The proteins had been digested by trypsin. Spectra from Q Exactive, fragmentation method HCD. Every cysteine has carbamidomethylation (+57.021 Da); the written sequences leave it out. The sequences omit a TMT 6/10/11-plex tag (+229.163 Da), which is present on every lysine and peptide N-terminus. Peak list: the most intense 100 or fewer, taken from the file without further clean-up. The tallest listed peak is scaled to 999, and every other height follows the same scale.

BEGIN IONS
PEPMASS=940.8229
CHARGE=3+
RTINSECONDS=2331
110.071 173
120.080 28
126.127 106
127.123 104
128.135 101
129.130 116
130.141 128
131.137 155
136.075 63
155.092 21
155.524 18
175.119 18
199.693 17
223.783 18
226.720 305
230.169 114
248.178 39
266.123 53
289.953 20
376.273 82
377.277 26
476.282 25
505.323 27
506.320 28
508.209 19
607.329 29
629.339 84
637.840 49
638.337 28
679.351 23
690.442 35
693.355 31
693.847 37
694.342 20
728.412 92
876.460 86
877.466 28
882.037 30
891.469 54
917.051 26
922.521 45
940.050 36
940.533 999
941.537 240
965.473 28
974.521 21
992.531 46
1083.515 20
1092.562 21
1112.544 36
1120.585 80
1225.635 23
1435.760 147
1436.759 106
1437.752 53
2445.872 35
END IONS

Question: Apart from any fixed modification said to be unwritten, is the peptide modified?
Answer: No reportable modification.

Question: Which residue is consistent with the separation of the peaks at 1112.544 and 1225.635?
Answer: That is a gap of 113.091, so it matches leucine or isoleucine (L/I) (residue mass 113.084).

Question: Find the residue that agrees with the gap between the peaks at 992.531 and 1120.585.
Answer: The distance between the peaks is 128.054, which fits the residue mass of glutamine (Q), 128.059.

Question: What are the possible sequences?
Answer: GVENVYTQHQPLLFQTMESITR, probability 99%

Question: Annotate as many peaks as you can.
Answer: 175.119 = y_1, 476.282 = y_4, 965.473 = y_8, 1112.544 = y_9, 1225.635 = y_10, 1435.760 = y_12, 629.339 = b_4, 728.412 = b_5, 891.469 = b_6, 992.531 = b_7, 1120.585 = b_8, 693.355 = b_10^2+, 974.521 = b_7-H2O, 266.123 = internal QH, 110.071 = Imm-H, 120.080 = Imm-F, 136.075 = Imm-Y, 230.169 = intact tag, 126.127 = reporter, 127.123 = reporter, 128.135 = reporter, 129.130 = reporter, 130.141 = reporter, 131.137 = reporter, 693.847 = b_10^2+ isotope, 694.342 = b_10^2+ 2nd isotope, 1436.759 = y_12 isotope, 1437.752 = y_12 2nd isotope